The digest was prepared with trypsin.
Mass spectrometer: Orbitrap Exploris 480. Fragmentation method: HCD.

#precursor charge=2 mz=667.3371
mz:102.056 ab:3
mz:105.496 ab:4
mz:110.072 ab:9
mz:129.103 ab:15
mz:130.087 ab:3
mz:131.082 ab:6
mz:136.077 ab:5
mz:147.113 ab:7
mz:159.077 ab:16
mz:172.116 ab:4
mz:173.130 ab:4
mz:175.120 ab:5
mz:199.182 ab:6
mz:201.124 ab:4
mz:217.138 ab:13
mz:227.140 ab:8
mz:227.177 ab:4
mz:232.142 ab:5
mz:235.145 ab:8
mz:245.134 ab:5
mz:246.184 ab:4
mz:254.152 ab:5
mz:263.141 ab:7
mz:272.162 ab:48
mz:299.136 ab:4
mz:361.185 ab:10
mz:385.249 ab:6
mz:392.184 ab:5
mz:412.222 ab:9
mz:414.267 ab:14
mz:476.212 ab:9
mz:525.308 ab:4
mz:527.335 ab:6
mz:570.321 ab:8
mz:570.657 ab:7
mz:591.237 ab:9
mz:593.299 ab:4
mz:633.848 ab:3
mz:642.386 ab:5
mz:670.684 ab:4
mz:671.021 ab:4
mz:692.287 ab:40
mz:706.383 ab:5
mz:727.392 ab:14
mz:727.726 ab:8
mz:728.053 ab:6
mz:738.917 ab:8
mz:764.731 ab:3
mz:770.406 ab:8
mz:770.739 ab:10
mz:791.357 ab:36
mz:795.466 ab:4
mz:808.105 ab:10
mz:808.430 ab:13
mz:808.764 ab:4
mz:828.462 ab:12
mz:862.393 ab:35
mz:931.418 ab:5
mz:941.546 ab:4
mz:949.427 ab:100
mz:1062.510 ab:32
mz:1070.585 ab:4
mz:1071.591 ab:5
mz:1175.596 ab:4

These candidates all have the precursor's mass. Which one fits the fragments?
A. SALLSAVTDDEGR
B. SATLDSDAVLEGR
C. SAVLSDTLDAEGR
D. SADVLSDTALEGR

Pick A, SALLSAVTDDEGR. Matched b and y ions: 15 for A, 5 for B, 5 for C and 5 for D.

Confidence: almost certain
Assigned peaks: immonium E 102.056, a2 131.082, b2 159.077, int(LS-CO) 173.130, y1 175.120, int(LL-CO) 199.182, int(LS) 201.124, int(LL) 227.177, y2 232.142, b3-H2O 254.152, b3 272.162, y3 361.185, b4 385.249, y4 476.212, b6-H2O 525.308, y5 591.237, b7 642.386, y6 692.287, y7 791.357, y8 862.393, y9-H2O 931.418, y9 949.427, y10 1062.510, y11 1175.596
Probably co-isolated: VYEITAEPALAR [z=2] - b2 263.141, b3 392.184, y5 527.335, y8 828.462, y9 941.546, y10 1070.585